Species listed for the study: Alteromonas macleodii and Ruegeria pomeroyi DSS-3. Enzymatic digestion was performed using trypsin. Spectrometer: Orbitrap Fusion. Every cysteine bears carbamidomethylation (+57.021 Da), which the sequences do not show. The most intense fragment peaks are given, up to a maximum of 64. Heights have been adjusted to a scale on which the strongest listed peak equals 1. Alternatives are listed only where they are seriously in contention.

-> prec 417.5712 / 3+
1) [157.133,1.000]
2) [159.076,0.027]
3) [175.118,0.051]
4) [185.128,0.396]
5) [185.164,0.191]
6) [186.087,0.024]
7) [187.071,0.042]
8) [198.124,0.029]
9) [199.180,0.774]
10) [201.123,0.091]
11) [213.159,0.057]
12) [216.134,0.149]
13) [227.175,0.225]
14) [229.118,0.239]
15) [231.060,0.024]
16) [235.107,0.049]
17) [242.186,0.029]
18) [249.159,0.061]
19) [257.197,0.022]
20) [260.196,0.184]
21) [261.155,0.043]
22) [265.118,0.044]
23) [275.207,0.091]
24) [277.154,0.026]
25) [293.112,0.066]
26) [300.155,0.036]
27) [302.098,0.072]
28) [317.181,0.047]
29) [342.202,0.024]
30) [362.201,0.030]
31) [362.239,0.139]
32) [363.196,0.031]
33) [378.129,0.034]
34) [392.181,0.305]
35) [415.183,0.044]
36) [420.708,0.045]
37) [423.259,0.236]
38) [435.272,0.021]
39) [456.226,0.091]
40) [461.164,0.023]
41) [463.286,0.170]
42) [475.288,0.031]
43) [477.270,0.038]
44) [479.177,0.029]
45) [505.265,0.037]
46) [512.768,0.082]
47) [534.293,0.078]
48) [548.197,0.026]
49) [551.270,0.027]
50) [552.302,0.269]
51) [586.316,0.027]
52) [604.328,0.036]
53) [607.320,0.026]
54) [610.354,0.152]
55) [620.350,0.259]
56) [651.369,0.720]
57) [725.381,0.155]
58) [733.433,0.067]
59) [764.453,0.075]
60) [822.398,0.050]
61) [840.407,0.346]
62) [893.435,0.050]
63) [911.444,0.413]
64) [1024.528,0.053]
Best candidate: IILADDFTSKK (99%)
Error: -0.0 ppm
Intensity explained: 38%
Backbone bonds with an ion: 8 of 10
Protein match: fructose-bisphosphate aldolase (fda, Q5LS70)
Position in protein: 58-68
Precursor neutral mass: 1249.692 Da
Peak labels: 275.207: y2; 362.239: y3; 463.286: y4; 610.354: y5; 725.381: y6; 363.196: y6^2; 840.407: y7; 420.708: y7^2; 911.444: y8; 456.226: y8^2; 1024.528: y9; 512.768: y9^2; 227.175: b2; 257.197: y2-H2O; 822.398: y7-H2O; 893.435: y8-H2O; 199.180: a2; 300.155: int LAD; 302.098: int ADD; 317.181: int TSK; 378.129: int DDF; 415.183: int LADD; 479.177: int DDFT